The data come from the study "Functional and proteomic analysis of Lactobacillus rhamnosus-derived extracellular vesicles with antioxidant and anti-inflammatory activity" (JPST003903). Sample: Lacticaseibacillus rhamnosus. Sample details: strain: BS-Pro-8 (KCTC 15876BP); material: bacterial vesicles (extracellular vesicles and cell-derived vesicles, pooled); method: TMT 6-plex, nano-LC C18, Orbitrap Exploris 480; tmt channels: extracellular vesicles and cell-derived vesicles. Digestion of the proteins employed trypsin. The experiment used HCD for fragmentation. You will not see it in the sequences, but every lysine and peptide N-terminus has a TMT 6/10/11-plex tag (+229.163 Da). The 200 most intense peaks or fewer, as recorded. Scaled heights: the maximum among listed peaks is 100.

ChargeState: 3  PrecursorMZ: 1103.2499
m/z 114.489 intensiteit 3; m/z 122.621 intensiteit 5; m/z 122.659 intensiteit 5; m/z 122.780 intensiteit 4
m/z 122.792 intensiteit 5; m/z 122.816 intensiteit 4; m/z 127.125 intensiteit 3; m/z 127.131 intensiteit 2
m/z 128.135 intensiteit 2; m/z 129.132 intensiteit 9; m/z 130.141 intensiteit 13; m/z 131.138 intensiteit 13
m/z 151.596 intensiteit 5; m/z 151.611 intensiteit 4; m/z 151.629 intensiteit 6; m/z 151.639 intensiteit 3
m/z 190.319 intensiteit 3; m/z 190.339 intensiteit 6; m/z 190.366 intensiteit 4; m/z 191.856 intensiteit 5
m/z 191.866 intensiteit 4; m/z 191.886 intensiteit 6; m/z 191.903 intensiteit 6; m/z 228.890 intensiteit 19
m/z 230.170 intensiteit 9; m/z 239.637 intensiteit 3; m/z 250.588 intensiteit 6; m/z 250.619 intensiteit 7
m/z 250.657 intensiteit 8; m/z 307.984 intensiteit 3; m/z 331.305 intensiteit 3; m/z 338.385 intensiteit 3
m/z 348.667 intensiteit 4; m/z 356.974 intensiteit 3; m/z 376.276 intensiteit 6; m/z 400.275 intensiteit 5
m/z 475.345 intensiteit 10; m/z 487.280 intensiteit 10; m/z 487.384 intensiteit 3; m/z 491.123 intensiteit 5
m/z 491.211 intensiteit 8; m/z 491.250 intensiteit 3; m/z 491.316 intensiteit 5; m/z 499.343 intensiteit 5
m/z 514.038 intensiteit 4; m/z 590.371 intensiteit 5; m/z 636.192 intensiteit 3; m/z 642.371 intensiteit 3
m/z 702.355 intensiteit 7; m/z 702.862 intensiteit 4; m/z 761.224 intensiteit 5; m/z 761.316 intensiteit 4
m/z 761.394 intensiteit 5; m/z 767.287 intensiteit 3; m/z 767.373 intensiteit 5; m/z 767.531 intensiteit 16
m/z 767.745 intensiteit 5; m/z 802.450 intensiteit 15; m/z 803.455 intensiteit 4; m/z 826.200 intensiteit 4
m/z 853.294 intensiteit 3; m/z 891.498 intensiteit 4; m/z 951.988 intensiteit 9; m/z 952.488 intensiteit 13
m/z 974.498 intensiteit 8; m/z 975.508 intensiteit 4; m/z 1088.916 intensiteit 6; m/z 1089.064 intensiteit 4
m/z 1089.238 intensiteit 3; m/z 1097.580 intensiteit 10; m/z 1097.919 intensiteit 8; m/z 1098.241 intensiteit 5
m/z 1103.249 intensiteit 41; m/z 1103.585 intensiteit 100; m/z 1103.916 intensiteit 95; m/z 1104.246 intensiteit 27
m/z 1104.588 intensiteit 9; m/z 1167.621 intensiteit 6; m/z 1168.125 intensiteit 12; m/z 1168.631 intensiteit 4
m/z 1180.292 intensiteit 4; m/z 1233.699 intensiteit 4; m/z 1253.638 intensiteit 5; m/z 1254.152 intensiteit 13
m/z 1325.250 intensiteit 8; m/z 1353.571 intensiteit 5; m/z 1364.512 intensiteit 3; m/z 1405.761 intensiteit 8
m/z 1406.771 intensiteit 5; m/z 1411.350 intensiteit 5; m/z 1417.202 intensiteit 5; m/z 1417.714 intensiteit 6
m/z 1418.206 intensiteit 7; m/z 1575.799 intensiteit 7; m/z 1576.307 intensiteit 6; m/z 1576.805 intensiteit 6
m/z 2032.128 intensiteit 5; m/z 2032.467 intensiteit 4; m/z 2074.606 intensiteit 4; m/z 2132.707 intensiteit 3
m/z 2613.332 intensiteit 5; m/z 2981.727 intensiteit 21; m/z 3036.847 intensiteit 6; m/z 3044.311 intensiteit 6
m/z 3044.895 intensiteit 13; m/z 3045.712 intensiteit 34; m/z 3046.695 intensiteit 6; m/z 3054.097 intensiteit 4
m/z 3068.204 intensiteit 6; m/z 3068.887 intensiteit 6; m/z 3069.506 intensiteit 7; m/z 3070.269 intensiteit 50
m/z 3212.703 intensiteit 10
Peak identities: 376.276 y1 +K | 475.345 y2 +V | 590.371 y3 +D | 891.498 y6 +TAE | 1233.699 y9 +TQL | 1405.761 y11 +TA | 1167.621 y20++ | 1253.638 y22++ +GD | 400.275 b2 +GL | 499.343 b3 +V | 802.450 b6 +TSN[Deamidated] | 974.498 b8 +GD | 702.355 b12++ | 951.988 b17++ | 1417.202 b26++ | 1097.580 precursor-NH3+++ | 1103.249 precursor+++ | 230.170 cleaved tag | 127.125 tag reporter | 127.131 tag reporter | 128.135 tag reporter | 129.132 tag reporter | 130.141 tag reporter | 131.138 tag reporter | 702.862 b12++ 13C | 803.455 b6 13C | 952.488 b17++ 13C | 975.508 b8 13C | 1097.919 precursor-NH3+++ 13C | 1103.585 precursor+++ 13C | 1103.916 precursor+++ 13C2 | 1104.246 precursor+++ 13C3 | 1168.125 y20++ 13C | 1168.631 y20++ 13C2 | 1406.771 y11 13C | 1417.714 b26++ 13C | 1418.206 b26++ 13C2
Candidate peptides:
- GLVTSN[Deamidated]GDTGRDSIALDTATQLTAEDVK 85%
- something else 15%
Mods: deamidation on N6
Theoretical neutral mass: 3306.7197 Da
Backbone bonds with an ion: 11 of 27
Order not fixed by the main ion series: G1-L2, T4-N6, G7-D8, T9-D12, S13-D17, T18-A19, T20-L22, T23-E25